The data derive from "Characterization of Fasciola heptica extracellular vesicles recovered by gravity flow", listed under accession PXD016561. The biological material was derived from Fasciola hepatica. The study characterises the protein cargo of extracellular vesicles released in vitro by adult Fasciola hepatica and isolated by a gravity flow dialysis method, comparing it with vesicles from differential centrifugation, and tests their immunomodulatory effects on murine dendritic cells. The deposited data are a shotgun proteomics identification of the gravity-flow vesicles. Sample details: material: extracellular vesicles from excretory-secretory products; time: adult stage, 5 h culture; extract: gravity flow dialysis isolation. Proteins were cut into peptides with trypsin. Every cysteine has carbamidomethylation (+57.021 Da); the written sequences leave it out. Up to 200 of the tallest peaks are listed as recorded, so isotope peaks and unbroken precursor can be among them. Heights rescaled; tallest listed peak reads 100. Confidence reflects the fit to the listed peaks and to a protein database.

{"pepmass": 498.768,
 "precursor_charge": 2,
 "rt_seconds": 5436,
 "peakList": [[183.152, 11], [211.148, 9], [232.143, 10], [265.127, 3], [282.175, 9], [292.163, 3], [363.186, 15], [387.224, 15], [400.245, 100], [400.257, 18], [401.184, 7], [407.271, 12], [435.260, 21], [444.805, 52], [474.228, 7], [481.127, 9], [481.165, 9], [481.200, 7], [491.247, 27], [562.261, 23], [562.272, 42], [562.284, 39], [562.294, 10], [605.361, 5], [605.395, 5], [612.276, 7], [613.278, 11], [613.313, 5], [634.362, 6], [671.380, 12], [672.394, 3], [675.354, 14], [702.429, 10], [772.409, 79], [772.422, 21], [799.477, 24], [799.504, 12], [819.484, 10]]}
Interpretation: [Gln->pyro-Glu]-QIPIAQMGR
Match confidence: confident
Modifications: cyclisation to pyroglutamate on the N-terminus
Molecular formula: C43H73N13O12S
Calculated mass: 995.5222 Da
Matched intensity: 31%
Bond coverage: 6 of 8
Fragment assignments: y7 = 772.409; y5 = 562.272; y4 = 491.247; b4 = 435.260; y3 = 363.186; y6 = 675.354; y2 = 232.143; b6 = 634.362